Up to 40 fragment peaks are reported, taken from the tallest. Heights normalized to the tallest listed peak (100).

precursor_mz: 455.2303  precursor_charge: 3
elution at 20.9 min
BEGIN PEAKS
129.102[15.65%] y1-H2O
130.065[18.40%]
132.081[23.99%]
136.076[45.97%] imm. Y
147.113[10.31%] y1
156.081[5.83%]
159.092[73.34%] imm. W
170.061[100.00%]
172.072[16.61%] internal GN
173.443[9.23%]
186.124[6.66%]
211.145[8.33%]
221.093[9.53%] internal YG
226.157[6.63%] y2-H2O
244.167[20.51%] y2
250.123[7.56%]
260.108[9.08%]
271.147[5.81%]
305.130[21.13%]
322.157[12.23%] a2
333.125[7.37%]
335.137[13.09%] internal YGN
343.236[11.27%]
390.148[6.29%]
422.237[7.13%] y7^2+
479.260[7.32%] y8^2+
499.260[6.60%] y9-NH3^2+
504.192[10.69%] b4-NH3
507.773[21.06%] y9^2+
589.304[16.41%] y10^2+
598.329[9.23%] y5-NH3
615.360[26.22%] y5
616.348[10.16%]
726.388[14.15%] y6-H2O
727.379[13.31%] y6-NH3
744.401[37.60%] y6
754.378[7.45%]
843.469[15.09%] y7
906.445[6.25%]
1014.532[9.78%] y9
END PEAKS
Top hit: WYGNVENRTPK
How sure: confident, 99%
Could also be: n/a
Chemical formula: C61H90N18O18
Mass error: +0.7 ppm
Share of listed intensity explained: 61%
Source protein: Major outer membrane protein (HMPREF0397_1003, D5RCR8)
Neutral mass: 1362.669 Da
Order not shown by the fragments: N7-T9

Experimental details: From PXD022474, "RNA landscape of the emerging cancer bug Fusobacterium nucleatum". The material is from Fusobacterium nucleatum subsp. nucleatum ATCC 23726. The sample: strain: ATCC 23726. For digestion, trypsin was used. The fragmentation method was HCD, and the measurements were made on Orbitrap Fusion.